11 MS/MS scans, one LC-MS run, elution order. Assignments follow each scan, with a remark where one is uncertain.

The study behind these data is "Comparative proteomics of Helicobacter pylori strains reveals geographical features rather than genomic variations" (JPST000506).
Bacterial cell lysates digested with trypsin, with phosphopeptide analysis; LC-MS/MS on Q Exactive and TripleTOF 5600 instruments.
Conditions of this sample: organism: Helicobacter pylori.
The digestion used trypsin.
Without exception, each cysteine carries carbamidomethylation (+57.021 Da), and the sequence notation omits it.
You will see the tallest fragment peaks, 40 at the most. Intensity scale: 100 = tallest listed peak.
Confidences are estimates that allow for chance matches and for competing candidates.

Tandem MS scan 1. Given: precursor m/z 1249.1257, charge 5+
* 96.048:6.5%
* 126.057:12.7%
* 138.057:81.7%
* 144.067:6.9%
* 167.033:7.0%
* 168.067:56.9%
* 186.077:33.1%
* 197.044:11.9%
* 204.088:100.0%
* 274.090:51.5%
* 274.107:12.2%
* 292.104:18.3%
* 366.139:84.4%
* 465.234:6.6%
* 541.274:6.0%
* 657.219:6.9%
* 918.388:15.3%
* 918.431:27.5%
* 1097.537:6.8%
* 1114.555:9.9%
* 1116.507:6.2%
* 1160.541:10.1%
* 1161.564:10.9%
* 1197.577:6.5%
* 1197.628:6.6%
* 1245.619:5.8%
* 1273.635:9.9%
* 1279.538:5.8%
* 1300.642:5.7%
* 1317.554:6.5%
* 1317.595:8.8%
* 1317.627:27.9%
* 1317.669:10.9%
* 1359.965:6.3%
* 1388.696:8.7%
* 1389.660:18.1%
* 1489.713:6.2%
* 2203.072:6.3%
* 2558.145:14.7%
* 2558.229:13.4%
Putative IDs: unassigned

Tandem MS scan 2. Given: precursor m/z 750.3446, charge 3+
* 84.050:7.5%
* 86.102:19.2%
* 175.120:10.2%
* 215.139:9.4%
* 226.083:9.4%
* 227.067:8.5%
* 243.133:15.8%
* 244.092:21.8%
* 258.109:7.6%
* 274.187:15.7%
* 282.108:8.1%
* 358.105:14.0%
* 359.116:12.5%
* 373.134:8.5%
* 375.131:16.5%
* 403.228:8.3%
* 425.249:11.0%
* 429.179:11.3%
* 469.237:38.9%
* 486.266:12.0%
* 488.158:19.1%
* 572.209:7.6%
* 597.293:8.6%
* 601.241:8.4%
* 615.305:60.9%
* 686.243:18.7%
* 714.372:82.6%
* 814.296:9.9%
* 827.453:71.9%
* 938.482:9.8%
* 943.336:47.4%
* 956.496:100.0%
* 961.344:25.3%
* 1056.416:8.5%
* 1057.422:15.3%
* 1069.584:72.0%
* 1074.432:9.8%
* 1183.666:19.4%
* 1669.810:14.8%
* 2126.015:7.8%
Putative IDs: no confident match

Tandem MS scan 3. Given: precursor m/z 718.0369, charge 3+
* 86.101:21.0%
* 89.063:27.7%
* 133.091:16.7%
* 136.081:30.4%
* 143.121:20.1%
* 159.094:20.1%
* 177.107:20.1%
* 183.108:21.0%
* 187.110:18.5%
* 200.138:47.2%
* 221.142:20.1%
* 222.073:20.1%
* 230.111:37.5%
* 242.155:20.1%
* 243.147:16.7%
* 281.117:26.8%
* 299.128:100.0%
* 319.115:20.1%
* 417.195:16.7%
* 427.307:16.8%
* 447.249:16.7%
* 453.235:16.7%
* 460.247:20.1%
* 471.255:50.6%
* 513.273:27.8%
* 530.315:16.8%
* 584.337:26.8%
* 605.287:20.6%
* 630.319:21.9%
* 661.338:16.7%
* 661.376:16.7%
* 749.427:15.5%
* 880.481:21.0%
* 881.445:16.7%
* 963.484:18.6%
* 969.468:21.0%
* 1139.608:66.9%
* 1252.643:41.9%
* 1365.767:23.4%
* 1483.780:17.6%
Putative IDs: no confident match

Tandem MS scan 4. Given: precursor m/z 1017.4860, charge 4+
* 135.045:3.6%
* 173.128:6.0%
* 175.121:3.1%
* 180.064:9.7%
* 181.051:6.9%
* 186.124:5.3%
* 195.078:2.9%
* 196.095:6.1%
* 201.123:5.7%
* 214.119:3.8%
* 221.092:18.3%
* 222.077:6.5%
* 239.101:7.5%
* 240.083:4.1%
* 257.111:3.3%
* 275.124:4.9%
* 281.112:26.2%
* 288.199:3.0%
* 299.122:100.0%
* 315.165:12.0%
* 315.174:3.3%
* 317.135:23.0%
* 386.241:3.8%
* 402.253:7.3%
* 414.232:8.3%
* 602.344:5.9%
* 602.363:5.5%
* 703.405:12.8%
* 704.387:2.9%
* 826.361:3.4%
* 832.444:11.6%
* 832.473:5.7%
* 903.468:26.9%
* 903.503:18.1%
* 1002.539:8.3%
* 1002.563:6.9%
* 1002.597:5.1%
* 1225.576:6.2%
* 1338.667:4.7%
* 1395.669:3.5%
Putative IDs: not identified

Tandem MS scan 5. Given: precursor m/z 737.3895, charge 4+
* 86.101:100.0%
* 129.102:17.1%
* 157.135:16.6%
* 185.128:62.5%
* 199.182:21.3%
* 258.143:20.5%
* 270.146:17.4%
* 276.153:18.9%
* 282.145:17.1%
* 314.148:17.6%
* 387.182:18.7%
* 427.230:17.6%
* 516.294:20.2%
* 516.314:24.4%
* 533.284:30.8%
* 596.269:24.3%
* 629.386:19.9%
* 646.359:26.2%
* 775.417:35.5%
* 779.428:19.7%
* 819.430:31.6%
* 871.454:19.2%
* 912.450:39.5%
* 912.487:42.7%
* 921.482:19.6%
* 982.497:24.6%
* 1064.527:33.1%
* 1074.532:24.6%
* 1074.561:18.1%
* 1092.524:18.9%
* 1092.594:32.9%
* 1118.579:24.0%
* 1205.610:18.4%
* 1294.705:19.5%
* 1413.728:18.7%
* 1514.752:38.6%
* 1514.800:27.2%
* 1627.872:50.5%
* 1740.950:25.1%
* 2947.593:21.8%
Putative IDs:
1. NHVFHIASAALHSELQVLCEFLGIIK: 0.20
2. NGVNGTLVGNGLSKTEATNLTKNFLDIR: 0.05
More than one peptide fits the precursor and some of the fragments.
Fragment matches for the leading candidate:
- y9, 1092.59
- b7, 819.43
- b14, 1514.75
- b19^2+, 1064.53
- y1-H2O, 129.10

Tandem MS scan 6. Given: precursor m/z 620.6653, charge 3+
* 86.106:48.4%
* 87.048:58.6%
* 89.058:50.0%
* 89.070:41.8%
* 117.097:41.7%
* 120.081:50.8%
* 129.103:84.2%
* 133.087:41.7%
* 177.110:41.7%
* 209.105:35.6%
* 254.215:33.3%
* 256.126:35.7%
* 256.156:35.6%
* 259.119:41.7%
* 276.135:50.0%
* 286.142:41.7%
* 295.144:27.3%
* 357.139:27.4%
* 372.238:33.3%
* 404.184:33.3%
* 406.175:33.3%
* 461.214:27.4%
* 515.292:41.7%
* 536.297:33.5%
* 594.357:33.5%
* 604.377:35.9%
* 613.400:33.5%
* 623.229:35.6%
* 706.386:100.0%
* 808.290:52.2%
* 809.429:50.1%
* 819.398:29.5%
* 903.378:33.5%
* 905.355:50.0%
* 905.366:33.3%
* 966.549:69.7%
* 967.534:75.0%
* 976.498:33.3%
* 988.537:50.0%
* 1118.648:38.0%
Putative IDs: no confident match

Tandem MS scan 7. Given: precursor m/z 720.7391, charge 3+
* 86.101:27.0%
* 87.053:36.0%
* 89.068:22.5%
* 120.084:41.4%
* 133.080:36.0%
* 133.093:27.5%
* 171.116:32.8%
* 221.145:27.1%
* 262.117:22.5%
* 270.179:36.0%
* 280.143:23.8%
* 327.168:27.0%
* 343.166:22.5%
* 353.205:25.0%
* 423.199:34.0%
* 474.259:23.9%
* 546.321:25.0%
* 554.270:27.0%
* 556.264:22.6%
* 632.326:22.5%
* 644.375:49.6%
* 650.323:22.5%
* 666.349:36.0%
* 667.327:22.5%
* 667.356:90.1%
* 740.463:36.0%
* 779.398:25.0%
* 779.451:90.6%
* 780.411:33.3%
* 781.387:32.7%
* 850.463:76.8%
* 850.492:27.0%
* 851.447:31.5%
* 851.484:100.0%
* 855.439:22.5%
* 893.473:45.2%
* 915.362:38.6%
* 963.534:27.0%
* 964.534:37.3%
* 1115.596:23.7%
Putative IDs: no confident match

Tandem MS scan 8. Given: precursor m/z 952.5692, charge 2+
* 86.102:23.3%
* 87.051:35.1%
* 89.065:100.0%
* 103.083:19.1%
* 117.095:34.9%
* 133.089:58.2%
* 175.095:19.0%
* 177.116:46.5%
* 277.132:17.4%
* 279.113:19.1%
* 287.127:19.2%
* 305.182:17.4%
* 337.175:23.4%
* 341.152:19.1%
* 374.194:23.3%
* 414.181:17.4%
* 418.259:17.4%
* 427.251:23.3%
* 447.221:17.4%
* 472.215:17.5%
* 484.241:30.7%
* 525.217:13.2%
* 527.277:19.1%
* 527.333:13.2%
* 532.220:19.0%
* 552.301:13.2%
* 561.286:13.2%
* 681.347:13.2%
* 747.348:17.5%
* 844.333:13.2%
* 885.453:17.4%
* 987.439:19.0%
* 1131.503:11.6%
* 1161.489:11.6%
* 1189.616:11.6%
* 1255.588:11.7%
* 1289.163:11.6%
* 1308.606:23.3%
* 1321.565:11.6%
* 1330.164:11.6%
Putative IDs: unidentified

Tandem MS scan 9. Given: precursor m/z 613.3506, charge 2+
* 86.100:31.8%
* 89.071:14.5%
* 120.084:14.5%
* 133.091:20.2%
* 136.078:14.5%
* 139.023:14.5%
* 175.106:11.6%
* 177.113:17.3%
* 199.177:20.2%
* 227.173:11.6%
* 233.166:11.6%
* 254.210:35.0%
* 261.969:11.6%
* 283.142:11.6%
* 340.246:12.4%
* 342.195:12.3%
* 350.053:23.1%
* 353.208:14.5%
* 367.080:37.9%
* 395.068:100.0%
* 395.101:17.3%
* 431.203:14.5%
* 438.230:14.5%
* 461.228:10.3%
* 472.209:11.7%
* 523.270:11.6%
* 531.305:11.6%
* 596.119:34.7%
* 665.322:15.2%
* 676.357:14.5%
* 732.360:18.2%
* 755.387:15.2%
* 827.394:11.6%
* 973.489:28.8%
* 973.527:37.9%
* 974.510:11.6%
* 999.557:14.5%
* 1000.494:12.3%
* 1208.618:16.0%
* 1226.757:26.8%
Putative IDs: no reliable match

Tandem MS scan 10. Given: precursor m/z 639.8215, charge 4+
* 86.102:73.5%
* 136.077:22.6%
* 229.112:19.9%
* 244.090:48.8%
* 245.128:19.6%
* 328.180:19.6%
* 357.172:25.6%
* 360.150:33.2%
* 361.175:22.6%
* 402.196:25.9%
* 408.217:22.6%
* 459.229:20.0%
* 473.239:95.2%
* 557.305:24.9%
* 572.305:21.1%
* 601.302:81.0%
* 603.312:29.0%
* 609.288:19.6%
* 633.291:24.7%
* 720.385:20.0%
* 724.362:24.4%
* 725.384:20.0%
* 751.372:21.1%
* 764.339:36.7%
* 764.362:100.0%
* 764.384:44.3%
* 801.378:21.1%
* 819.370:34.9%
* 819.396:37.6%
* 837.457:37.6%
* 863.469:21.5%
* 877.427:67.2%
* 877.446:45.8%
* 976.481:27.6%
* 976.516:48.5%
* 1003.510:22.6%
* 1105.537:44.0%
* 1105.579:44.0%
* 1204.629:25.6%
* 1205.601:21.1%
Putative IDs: no peptide assigned

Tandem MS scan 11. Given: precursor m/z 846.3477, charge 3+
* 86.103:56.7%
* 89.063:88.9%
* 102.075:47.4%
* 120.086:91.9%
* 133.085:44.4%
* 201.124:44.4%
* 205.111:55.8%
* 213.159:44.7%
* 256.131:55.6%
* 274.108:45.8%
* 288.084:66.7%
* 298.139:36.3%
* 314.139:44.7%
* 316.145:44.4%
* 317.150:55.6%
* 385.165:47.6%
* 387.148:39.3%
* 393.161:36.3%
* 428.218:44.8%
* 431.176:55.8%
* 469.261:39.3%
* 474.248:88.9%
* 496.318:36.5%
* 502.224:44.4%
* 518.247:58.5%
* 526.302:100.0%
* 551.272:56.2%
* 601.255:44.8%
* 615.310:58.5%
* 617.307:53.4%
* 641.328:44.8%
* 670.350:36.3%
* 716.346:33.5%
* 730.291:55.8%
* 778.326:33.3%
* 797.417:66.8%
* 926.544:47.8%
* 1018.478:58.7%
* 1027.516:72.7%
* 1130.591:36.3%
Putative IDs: unknown